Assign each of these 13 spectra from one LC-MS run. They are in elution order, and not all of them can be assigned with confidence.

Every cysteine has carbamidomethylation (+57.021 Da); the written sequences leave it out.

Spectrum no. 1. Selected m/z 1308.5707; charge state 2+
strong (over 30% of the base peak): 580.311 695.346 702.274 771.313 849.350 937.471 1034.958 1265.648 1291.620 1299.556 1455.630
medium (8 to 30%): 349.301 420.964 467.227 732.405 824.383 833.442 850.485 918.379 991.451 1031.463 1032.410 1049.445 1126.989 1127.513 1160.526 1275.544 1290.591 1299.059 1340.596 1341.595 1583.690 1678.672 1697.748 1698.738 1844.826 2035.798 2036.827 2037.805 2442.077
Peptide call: SCDALSHFNKDCQDIEDLYER picked at isotope +1 (prob. 0.99)
Intensity explained: 58%; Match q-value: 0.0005; Protein's organism: Nematostella vectensis; Observed mass: 2615.127 Da (M+1 peak)
Fragment ions: {"467.227": "y(3)+", "580.311": "y(4)+", "695.346": "y(5)+", "824.383": "y(6)+", "937.471": "y(7)+", "1340.596": "y(10)+", "1455.630": "y(11)+", "1583.690": "y(12)+", "1697.748": "y(13)+", "1844.826": "y(14)+", "991.451": "y(15)++", "1034.958": "y(16)++", "771.313": "b(7)+", "918.379": "b(8)+", "1032.410": "b(9)+", "1160.526": "b(10)+", "1275.544": "b(11)+", "1678.672": "b(14)+", "2035.798": "b(17)+", "1299.059": "precursor-H2O++", "1299.556": "precursor-NH3++", "1341.595": "y(10)+ isotope", "1698.738": "y(13)+ isotope"}

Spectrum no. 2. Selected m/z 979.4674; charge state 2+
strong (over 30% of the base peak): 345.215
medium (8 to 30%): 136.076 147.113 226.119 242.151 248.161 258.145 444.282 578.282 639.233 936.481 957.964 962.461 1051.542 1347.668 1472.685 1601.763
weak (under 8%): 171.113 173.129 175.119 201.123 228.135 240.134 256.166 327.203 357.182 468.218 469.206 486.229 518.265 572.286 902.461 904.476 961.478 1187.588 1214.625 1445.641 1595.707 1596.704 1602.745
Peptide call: [Carbamyl]-ANKEEEYFEMTVVPTK (prob. 0.90)
Intensity explained: 57%; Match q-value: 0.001; Protein's organism: Nematostella vectensis; Observed mass: 1956.920 Da
Fragment ions: {"147.113": "y(1)+", "248.161": "y(2)+", "345.215": "y(3)+", "444.282": "y(4)+", "904.476": "y(8)+", "1051.542": "y(9)+", "1214.625": "y(10)+", "1472.685": "y(12)+", "1601.763": "y(13)+", "357.182": "b(3)+", "486.229": "b(4)+", "327.203": "y(3)-H2O+", "468.218": "b(4)-H2O+", "469.206": "b(4)-NH3+", "1595.707": "b(13)-H2O+", "1596.704": "b(13)-NH3+", "173.129": "int TV-CO", "201.123": "int TV", "240.134": "int KE-H2O", "258.145": "int KE", "136.076": "immonium Y"}

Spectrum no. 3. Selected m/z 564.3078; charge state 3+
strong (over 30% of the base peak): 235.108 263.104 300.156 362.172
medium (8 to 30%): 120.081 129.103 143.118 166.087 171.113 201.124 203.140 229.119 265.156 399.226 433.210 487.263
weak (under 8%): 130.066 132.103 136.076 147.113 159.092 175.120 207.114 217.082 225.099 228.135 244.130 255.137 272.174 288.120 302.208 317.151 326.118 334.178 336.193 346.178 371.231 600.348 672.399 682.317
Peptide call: LKWNGLDDFLNTPR picked at isotope +2 (prob. 0.45)
Observed mass: 1689.902 Da (M+2 peak)
Fragment ions: {"175.120": "y(1)+", "272.174": "y(2)+", "487.263": "y(4)+", "600.348": "y(5)+", "120.081": "immonium F", "159.092": "immonium W"}

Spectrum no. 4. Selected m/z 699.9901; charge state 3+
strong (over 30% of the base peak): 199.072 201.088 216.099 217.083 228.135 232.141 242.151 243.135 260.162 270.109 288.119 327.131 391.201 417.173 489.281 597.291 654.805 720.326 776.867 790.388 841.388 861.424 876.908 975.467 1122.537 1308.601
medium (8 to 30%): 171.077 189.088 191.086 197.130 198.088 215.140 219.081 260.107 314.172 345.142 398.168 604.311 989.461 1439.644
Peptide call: AGSEAEIMDAFNAWDKEGR picked at isotope +1 (prob. 0.99)
Intensity explained: 72%; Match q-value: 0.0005; Protein's organism: Nematostella vectensis; Observed mass: 2096.948 Da (M+1 peak)
Fragment ions: {"232.141": "y(2)+", "489.281": "y(4)+", "604.311": "y(5)+", "790.388": "y(6)+", "861.424": "y(7)+", "975.467": "y(8)+", "1122.537": "y(9)+", "597.291": "y(10)++", "1308.601": "y(11)+", "654.805": "y(11)++", "1439.644": "y(12)+", "720.326": "y(12)++", "776.867": "y(13)++", "841.388": "y(14)++", "876.908": "y(15)++", "216.099": "b(3)+", "345.142": "b(4)+", "198.088": "b(3)-H2O+", "327.131": "b(4)-H2O+", "398.168": "b(5)-H2O+", "189.088": "int SE-CO", "199.072": "int SE-H2O", "201.088": "int EA", "215.140": "int EI-CO", "217.083": "int SE", "243.135": "int EI", "270.109": "int SEA-H2O", "288.119": "int SEA", "314.172": "int AEI"}

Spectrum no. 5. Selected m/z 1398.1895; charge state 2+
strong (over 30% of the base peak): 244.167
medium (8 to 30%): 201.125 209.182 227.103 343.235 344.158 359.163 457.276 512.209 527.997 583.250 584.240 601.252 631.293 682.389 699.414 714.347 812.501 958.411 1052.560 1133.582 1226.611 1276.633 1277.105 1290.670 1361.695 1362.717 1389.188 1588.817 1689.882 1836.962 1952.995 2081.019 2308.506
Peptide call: GGQTGEALEDFTGGLAESFDLNKNVPK picked at isotope +1 (prob. 0.99)
Intensity explained: 71%; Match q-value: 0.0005; Protein's organism: Nematostella vectensis; Observed mass: 2794.364 Da (M+1 peak)
Fragment ions: {"244.167": "y(2)+", "343.235": "y(3)+", "457.276": "y(4)+", "699.414": "y(6)+", "812.501": "y(7)+", "1290.670": "y(11)+", "1361.695": "y(12)+", "1588.817": "y(15)+", "1689.882": "y(16)+", "1836.962": "y(17)+", "2081.019": "y(19)+", "1276.633": "y(24)++", "344.158": "b(4)+", "601.252": "b(7)+", "714.347": "b(8)+", "958.411": "b(10)+", "682.389": "y(6)-NH3+", "512.209": "b(6)-H2O+", "583.250": "b(7)-H2O+", "584.240": "b(7)-NH3+", "1389.188": "precursor-NH3++"}

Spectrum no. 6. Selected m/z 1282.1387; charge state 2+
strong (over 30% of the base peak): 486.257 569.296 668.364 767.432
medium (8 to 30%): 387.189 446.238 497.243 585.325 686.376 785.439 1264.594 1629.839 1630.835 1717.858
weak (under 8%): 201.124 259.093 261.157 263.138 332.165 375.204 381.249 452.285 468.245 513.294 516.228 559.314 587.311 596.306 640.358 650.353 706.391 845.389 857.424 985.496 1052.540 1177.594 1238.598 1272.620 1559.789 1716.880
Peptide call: SLEEETGVSPGWIEN[Deamidated]GGLFIANNK picked at isotope +1 (prob. 0.85)
Intensity explained: 20%; Protein's organism: Nematostella vectensis; Observed mass: 2562.263 Da (M+1 peak)
Fragment ions: {"261.157": "y(2)+", "375.204": "y(3)+", "446.238": "y(4)+", "559.314": "y(5)+", "706.391": "y(6)+", "1177.594": "y(11)+", "1630.835": "y(15)+", "1717.858": "y(16)+", "1052.540": "y(20)++", "201.124": "b(2)+", "845.389": "b(8)+", "1272.620": "precursor-H2O++"}

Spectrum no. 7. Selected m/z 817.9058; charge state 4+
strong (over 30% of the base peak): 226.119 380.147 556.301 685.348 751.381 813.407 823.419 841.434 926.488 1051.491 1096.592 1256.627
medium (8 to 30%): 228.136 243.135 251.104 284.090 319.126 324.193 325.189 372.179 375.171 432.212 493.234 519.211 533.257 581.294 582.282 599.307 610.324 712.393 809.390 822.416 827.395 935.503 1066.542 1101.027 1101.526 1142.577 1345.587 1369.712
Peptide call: QVLEELEPQVGSDDSAAELCGLLQEPHFR picked at isotope +2 (prob. 0.90)
Intensity explained: 70%; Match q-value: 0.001; Protein's organism: Nematostella vectensis; Observed mass: 3267.594 Da (M+2 peak)
Fragment ions: {"556.301": "y(4)+", "685.348": "y(5)+", "813.407": "y(6)+", "926.488": "y(7)+", "1096.592": "y(9)+", "1256.627": "y(10)+", "1369.712": "y(11)+", "1051.491": "y(19)++", "1101.027": "y(20)++", "809.390": "y(22)+++", "228.136": "b(2)+", "599.307": "b(5)+", "712.393": "b(6)+", "841.434": "b(7)+", "1066.542": "b(9)+", "324.193": "b(3)-NH3+", "581.294": "b(5)-H2O+", "582.282": "b(5)-NH3+", "823.419": "b(7)-H2O+", "226.119": "int PQ", "243.135": "int LE", "325.189": "int PQV", "372.179": "int LEE", "1101.526": "y(20)++ isotope"}

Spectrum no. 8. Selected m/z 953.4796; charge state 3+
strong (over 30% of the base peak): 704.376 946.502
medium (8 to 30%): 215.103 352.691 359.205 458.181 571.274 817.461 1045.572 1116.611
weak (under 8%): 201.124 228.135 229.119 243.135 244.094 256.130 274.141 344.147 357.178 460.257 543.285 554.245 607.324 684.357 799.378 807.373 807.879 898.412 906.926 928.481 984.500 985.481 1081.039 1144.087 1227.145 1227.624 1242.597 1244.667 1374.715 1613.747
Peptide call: DVENILDWEKNQEQAVEIPFTPSR picked at isotope +1 (prob. 0.99)
Intensity explained: 86%; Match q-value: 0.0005; Protein's organism: Nematostella vectensis; Observed mass: 2857.417 Da (M+1 peak)
Fragment ions: {"359.205": "y(3)+", "460.257": "y(4)+", "607.324": "y(5)+", "704.376": "y(6)+", "352.691": "y(6)++", "817.461": "y(7)+", "946.502": "y(8)+", "1045.572": "y(9)+", "1116.611": "y(10)+", "1244.667": "y(11)+", "1144.087": "y(19)++", "215.103": "b(2)+", "344.147": "b(3)+", "571.274": "b(5)+", "684.357": "b(6)+", "799.378": "b(7)+", "1242.597": "b(10)+", "1613.747": "b(13)+", "807.373": "b(13)++", "906.926": "b(15)++", "554.245": "b(5)-NH3+", "898.412": "b(15)-NH3++", "201.124": "int VE-CO", "228.135": "int NI", "229.119": "int VE", "243.135": "int EI", "244.094": "int EN", "357.178": "int ENI", "807.879": "b(13)++ isotope"}

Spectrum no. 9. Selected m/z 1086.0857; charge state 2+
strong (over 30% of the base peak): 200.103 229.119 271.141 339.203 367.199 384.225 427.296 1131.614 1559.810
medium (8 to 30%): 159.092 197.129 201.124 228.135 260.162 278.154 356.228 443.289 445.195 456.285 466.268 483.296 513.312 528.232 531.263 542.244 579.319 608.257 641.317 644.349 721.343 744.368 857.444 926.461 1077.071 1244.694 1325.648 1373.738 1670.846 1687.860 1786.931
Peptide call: QAAIVQGEEIPNDILSTIMK picked at isotope +1 (prob. 0.99)
Intensity explained: 62%; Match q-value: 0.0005; Protein's organism: Nematostella vectensis; Observed mass: 2170.157 Da (M+1 peak)
Fragment ions: {"278.154": "y(2)+", "579.319": "y(5)+", "1131.614": "y(10)+", "1244.694": "y(11)+", "1373.738": "y(12)+", "1559.810": "y(14)+", "1687.860": "y(15)+", "1786.931": "y(16)+", "200.103": "b(2)+", "271.141": "b(3)+", "384.225": "b(4)+", "483.296": "b(5)+", "926.461": "b(9)+", "1670.846": "y(15)-NH3+", "367.199": "b(4)-NH3+", "466.268": "b(5)-NH3+", "356.228": "a(4)+", "1077.071": "precursor-NH3++", "201.124": "int LS", "228.135": "int VQ", "229.119": "int DI"}

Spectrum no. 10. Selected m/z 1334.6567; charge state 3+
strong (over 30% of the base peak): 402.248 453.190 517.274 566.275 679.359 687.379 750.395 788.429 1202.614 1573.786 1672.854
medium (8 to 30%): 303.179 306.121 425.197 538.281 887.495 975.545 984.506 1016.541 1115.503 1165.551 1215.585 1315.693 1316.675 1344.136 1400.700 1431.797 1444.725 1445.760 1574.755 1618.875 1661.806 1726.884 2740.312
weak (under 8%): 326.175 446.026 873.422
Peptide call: QGHFPLAPKPPYVCGFECSGVVEELGEEVTGIDVGAR picked at isotope +1 (prob. 0.80) or Q[Deamidated]GHFPLAPKPPYVCGFECSGVVEELGEEVTGIDVGAR (prob. 0.05)
A deamidated peptide is hard to tell from a heavier isotope of the unmodified one.
Protein's organism: Nematostella vectensis; Observed mass: 4000.948 Da (M+1 peak)
Fragment ions, taking the likeliest candidate: {"303.179": "y(3)+", "402.248": "y(4)+", "517.274": "y(5)+", "687.379": "y(7)+", "788.429": "y(8)+", "887.495": "y(9)+", "1016.541": "y(10)+", "1202.614": "y(12)+", "1315.693": "y(13)+", "1444.725": "y(14)+", "1573.786": "y(15)+", "1672.854": "y(16)+", "1115.503": "b(20)++", "306.121": "b(3)-NH3+", "453.190": "b(4)-NH3+", "1316.675": "b(12)-NH3+"}

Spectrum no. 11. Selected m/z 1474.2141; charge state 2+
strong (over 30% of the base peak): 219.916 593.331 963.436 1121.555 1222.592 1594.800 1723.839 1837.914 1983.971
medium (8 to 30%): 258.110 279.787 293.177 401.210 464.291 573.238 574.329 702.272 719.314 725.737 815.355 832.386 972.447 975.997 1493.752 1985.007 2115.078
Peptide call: FAQENELMFLETSALTGENVEEGFLK picked at isotope +1 (prob. 0.90)
Intensity explained: 71%; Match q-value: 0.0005; Protein's organism: Nematostella vectensis; Observed mass: 2946.414 Da (M+1 peak)
Fragment ions: {"464.291": "y(4)+", "593.331": "y(5)+", "1121.555": "y(10)+", "1222.592": "y(11)+", "1493.752": "y(14)+", "1594.800": "y(15)+", "1723.839": "y(16)+", "1983.971": "y(18)+", "719.314": "b(6)+", "832.386": "b(7)+", "963.436": "b(8)+", "573.238": "b(5)-NH3+", "702.272": "b(6)-NH3+", "815.355": "b(7)-NH3+", "258.110": "int QE"}

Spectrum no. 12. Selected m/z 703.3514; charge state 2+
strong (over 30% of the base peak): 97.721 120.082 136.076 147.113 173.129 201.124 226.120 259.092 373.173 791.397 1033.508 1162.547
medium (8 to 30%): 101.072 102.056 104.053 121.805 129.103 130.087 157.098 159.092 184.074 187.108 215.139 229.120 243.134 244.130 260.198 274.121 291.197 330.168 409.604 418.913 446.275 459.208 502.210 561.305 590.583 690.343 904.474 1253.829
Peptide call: [Carbamyl]-SLEELTEDWLK (prob. 0.90)
Intensity explained: 58%; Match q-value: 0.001; Protein's organism: Nematostella vectensis; Observed mass: 1404.688 Da
Fragment ions: {"147.113": "y(1)+", "260.198": "y(2)+", "446.275": "y(3)+", "561.305": "y(4)+", "690.343": "y(5)+", "791.397": "y(6)+", "904.474": "y(7)+", "1033.508": "y(8)+", "1162.547": "y(9)+", "244.130": "b(2)+", "373.173": "b(3)+", "502.210": "b(4)+", "129.103": "y(1)-H2O+", "130.087": "y(1)-NH3+", "226.120": "b(2)-H2O+", "215.139": "int LT", "243.134": "int LE", "259.092": "int EE", "459.208": "int LTED", "102.056": "immonium E", "159.092": "immonium W"}

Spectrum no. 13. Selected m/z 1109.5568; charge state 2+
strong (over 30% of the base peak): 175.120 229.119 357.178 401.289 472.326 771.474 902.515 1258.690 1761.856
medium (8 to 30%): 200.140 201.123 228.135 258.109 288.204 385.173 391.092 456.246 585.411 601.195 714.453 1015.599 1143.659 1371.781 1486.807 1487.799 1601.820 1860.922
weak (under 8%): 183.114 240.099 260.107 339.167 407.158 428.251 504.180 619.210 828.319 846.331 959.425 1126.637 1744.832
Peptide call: VEQVCDDLDQLMGELALLR picked at isotope +1 (prob. 0.99)
Intensity explained: 95%; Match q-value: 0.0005; Protein's organism: Nematostella vectensis; Observed mass: 2217.099 Da (M+1 peak)
Fragment ions: {"175.120": "y(1)+", "288.204": "y(2)+", "401.289": "y(3)+", "472.326": "y(4)+", "585.411": "y(5)+", "714.453": "y(6)+", "771.474": "y(7)+", "902.515": "y(8)+", "1015.599": "y(9)+", "1143.659": "y(10)+", "1258.690": "y(11)+", "1371.781": "y(12)+", "1486.807": "y(13)+", "1601.820": "y(14)+", "1761.856": "y(15)+", "1860.922": "y(16)+", "229.119": "b(2)+", "357.178": "b(3)+", "456.246": "b(4)+", "846.331": "b(7)+", "959.425": "b(8)+", "1126.637": "y(10)-NH3+", "1744.832": "y(15)-NH3+", "339.167": "b(3)-H2O+", "828.319": "b(7)-H2O+", "201.123": "a(2)+", "428.251": "a(4)+", "200.140": "int QV-CO", "228.135": "int QV", "240.099": "int EQ-H2O", "258.109": "int EQ", "260.107": "int VC", "391.092": "int CDD", "504.180": "int CDDL", "1487.799": "y(13)+ isotope"}

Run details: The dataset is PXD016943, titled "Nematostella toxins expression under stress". Sample: Nematostella vectensis. The study asks how abiotic stress affects venom (toxin) production in the sea anemone Nematostella vectensis from populations along a latitudinal cline. For proteomics, female polyps from a Massachusetts and a North Carolina population were exposed to a combined stress (heat, salinity, UV) or kept at control conditions, and their proteomes were compared by label-free quantification, with control and stress samples run in pairs and technical triplicates. The sample: material: whole polyps (3 females pooled); strain: North Carolina population; treatment: control (20 °C, normal conditions). The protease here was trypsin. Precursors were fragmented using HCD; instrument: Q Exactive.